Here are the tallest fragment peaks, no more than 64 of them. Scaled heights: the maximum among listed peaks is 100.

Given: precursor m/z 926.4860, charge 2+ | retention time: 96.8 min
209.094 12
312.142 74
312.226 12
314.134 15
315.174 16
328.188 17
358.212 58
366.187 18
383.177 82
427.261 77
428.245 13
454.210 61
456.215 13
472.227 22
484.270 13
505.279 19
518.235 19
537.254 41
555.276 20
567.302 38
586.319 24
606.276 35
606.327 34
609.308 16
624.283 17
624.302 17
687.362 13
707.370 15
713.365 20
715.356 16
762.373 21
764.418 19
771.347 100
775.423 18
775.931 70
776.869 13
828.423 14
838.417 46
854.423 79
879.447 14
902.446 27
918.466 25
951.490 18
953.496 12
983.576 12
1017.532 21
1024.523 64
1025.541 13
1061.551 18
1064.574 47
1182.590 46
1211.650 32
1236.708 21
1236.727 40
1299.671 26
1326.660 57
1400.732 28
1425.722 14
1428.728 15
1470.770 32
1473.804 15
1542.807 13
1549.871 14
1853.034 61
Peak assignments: y5 567.302 | y7 +LC[Propionamide] 854.423 | y9 +GI 1024.523 | y11 +GT 1182.590 | y13 +GS 1326.660 | y14 +V 1425.722 | y14²⁺ 713.365 | b3 +VVL 312.226 | b4 +D 427.261 | y15-NH3²⁺ 762.373 | int. VLD 328.188
Possible sequences:
#1 VVLDVGSGTGILC[Propionamide]MFAAK (confidence 90%)
Modifications: propionamide on C13
Formula: C82H138N20O24S2
Calculated mass: 1850.9634 Da
Mass error: -3.2 ppm
Backbone bonds with an ion: 7 of 17
Protein: Protein arginine N-methyltransferase 1 (PRMT1, Q99873)
Protein positions: 91-108
Taxon: Homo sapiens
Precursor neutral mass: 1850.957 Da
Residues the ladder does not order: V1-L3, G6-S7, G8-T9, G10-I11, L12-C13, M14-K18

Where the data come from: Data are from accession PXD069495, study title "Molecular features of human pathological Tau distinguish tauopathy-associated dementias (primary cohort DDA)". Source organism: Homo sapiens. Recorded for this sample: material: cerebral cortex; clinical group: Alzheimer disease; extract: sarkosyl-insoluble fraction. Proteins were digested with trypsin. The instrument was timsTOF Pro.